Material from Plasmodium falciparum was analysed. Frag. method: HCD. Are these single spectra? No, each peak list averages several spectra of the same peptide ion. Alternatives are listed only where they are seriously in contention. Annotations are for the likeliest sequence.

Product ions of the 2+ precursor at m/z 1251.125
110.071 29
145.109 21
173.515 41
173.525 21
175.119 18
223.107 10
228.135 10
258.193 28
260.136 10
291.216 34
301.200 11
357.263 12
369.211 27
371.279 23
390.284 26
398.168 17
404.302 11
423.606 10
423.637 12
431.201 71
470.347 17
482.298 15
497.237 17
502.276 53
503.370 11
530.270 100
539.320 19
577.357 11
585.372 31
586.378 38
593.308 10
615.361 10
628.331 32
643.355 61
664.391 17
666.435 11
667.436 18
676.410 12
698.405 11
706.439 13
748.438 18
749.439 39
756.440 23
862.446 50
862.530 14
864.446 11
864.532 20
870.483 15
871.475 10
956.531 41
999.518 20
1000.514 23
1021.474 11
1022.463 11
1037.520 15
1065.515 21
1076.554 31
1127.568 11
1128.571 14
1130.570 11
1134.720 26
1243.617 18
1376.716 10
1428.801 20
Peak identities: 175.119 -> y(1) +R, 593.308 -> y(5), 862.446 -> y(8) +PTA, 1127.568 -> y(10) +QH, 260.136 -> b(1) +[iTRAQ4plex]-D, 431.201 -> b(3) +GN, 530.270 -> b(4) +V, 643.355 -> b(5) +L, 756.440 -> b(6) +L, 870.483 -> b(7) +N, 999.518 -> b(8) +E, 1130.570 -> b(9) +M, 502.276 -> a(4), 615.361 -> a(5), 110.071 -> imm(H), 145.109 -> cleaved tag, 871.475 -> b(7) iso1, 1000.514 -> b(8) iso1, 1128.571 -> y(10) iso1
Sequence: [iTRAQ4plex]-DGNVLLNEMMIQHPTASMLSR
Confidence in the match: almost certain
PTMs: an iTRAQ 4-plex tag on the N-terminus | Elemental formula: C102[13C]3H177N30[15N]O33S3 | Calculated monoisotopic mass: 2500.2358 Da | Share of listed intensity explained: 39% | Bond coverage: 12 of 20